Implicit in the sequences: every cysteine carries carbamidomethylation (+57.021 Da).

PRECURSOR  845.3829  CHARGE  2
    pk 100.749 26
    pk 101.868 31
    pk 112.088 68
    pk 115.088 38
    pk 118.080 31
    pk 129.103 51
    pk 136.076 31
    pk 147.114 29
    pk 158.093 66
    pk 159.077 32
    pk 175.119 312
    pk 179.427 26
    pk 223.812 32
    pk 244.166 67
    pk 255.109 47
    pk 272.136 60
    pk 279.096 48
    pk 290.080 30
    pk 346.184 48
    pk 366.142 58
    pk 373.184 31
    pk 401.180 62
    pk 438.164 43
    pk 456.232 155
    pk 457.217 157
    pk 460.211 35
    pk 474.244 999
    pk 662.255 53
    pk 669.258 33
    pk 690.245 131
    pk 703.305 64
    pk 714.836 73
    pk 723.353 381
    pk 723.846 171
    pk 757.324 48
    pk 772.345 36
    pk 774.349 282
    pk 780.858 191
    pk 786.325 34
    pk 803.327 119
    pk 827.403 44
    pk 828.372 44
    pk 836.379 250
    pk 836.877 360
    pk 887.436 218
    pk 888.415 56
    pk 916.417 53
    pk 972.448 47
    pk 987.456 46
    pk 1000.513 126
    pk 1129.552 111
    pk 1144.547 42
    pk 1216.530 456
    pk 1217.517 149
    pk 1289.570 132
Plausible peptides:
- EDRCEIIANDQGNR	very strong, 99%
Molecular formula: C65H108N24O27S | Error: -1.4 ppm | Intensity explained: 80% | Bond coverage: 11 of 13 | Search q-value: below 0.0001 | Source protein: Heat shock 70 kDa protein (hsps-1, Q01233) | Organism: Neurospora crassa | Precursor neutral mass: 1688.751 Da
Peak labels:
474.244,y4
1216.530,b10
723.353,y12 2+
836.877,prec-NH3 2+
175.119,y1
774.349,y7
836.379,prec-H2O 2+
887.436,y8
780.858,y13 2+
457.217,y4-NH3
456.232,y4-H2O
1289.570,y11
690.245,b5
1000.513,y9
803.327,b6
1129.552,y10
714.836,y12-NH3 2+
112.088,immonium R-NH3
158.093,y1-NH3
703.305,y6
401.180,b3
272.136,y2-NH3
916.417,b7
662.255,a5
757.324,y7-NH3
346.184,y3
987.456,b8
772.345,y13-NH3 2+
373.184,a3
290.080,int CE

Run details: The sample under study is from Neurospora crassa. Conditions of this sample: strain: FGSC 2489; genotype: wild type; medium: Vogel's salts, pre-grown on 2% sucrose; treatment: cellobiose; dose: 0.5%; time: 2 minute. For digestion, trypsin was used. Acquired on Q Exactive.